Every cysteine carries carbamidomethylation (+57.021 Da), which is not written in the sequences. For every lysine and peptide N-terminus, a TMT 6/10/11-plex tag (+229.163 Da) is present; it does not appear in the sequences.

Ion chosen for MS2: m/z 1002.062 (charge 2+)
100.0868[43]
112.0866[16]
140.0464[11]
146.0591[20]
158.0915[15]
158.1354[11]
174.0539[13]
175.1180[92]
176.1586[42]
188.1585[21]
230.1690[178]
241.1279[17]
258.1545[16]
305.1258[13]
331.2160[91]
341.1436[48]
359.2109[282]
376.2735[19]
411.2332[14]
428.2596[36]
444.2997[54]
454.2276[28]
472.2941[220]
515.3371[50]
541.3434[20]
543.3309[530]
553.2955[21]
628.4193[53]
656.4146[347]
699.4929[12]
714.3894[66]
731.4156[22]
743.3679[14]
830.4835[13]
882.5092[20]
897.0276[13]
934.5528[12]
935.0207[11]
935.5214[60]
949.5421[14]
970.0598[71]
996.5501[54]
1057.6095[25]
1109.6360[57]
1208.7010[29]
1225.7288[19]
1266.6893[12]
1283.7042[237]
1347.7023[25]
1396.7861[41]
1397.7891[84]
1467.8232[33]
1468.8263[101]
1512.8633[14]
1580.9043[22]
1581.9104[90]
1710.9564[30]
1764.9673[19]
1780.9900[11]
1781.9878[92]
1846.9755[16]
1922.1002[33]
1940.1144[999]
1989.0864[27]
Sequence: ELALPENLVW(kyn)IGLM(ox)R
Probability: 0.85
Next best: something else [0.15]
Formula: C88[13C]4H152N21[15N]O25S
Explained intensity: 59%
Bond coverage: 9 of 14
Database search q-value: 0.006
Protein match: C-type lectin domain-containing protein (NEMVEDRAFT_v1g66344, A7RGE2)
Protein positions: 51-65
Order not shown by the fragments: P5-E6, W10-M14
Ions assigned: 112.0866 (imm(R-NH3)), 158.0915 (y1-NH3+), 175.1180 (y1+), 230.1690 (intact tag), 258.1545 (y2-CH4SO+), 305.1258 (y2-NH3+), 331.2160 (a1+), 341.1436 (internal PEN), 359.2109 (b1+), 428.2596 (y4-CH4SO+), 444.2997 (a2+), 454.2276 (internal LPEN), 472.2941 (b2+), 515.3371 (a3+), 541.3434 (y5-CH4SO+), 543.3309 (b3+), 553.2955 (internal PENLV), 628.4193 (a4+), 656.4146 (b4+), 731.4156 (y6-CH4SO+), 743.3679 (internal PENLVW(kyn)), 830.4835 (y7-CH4SO+), 882.5092 (b6+), 970.0598 (precursor-CH4SO++), 996.5501 (b7+), 1057.6095 (y9-CH4SO+), 1109.6360 (b8+), 1208.7010 (b9+), 1283.7042 (y11-CH4SO+), 1347.7023 (y11+), 1396.7861 (y12-CH4SO+), 1467.8232 (y13-CH4SO+), 1580.9043 (y14-CH4SO+)

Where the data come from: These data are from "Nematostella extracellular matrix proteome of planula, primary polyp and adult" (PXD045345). Source species: Nematostella vectensis. Conditions of this sample: material: decellularized mesoglea (extracellular matrix). Peptides were produced with trypsin as the protease. Mass spectrometer: Q Exactive.